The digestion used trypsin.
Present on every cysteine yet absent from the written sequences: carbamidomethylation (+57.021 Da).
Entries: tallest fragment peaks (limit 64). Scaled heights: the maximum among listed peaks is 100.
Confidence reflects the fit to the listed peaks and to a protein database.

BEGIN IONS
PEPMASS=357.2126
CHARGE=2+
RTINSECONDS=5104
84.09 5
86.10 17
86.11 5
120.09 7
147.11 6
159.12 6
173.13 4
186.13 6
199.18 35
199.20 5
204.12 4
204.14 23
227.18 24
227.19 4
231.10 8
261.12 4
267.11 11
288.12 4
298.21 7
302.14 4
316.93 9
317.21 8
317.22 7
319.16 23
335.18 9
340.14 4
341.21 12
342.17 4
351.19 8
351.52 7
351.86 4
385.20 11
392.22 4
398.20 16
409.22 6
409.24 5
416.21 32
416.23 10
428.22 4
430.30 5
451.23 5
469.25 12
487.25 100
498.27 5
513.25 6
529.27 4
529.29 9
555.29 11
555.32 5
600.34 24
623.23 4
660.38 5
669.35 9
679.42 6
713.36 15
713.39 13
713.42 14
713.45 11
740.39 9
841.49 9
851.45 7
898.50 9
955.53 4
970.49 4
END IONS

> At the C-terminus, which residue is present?
Lysine (K).

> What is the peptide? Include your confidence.
IIAPN(deam)GK, 99%

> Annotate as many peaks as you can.
86.10 is L/I immonium, 147.11 is y1, 186.13 is y2-H2O, 199.18 is a2, 204.14 is y2, 227.18 is b2, 298.21 is b3, 302.14 is y3-NH3, 319.16 is y3, 398.20 is y4-H2O, 416.21 is y4, 487.25 is y5, 600.34 is y6, 713.42 is p

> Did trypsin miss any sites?
There are none.

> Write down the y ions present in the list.
y1, y2, y3, y4, y5 and y6.

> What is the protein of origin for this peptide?
Carbon-nitrogen hydrolase family protein (B0X64_03105, A0A2A6S480, Helicobacter pylori), residues 241 to 247; number of other genes with the same peptide: 33.